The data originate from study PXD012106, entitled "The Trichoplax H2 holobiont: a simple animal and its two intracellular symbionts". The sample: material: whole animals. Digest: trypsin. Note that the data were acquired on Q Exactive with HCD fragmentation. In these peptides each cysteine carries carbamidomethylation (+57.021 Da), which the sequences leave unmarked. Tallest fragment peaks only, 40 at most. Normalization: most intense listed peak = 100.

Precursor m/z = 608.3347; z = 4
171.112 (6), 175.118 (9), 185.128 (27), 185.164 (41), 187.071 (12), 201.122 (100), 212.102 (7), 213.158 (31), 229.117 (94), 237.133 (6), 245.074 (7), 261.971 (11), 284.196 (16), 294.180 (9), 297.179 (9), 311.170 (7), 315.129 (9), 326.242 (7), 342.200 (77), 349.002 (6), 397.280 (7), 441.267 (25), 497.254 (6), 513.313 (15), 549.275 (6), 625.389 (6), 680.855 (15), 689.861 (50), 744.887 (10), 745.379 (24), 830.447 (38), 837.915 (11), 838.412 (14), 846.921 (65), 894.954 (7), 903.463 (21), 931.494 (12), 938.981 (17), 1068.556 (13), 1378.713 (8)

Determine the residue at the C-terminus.
Lysine, written K.

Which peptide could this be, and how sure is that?
DLLVIAIGEQPNVHTPGRPEFK [99%]

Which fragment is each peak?
171.11: internal IG | 185.13: internal IA | 185.16: internal LV-CO | 187.07: internal GE | 201.12: a2 | 212.10: internal PN | 213.16: internal LV | 229.12: b2 | 237.13: internal VH | 284.20: internal VIA | 294.18: y2 | 311.17: y8+++ | 315.13: internal GEQ | 326.24: internal LLV | 342.20: b3 | 397.28: internal LVIA | 441.27: b4 | 549.28: internal PNVHT | 625.39: b6 | 680.86: y12-H2O++ | 689.86: y12++ | 744.89: y13-H2O++ | 745.38: y13-NH3++ | 830.45: y7 | 837.92: y15-H2O++ | 838.41: y15-NH3++ | 846.92: y15++ | 894.95: y16-NH3++ | 903.46: y16++ | 931.49: y8 | 938.98: y17++ | 1068.56: y9 | 1378.71: y12

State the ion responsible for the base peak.
m/z 201.122 is assigned as a2, that is, the first 2 residues (DL), charge 1+, minus CO.

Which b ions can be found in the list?
b2, b3, b4 and b6.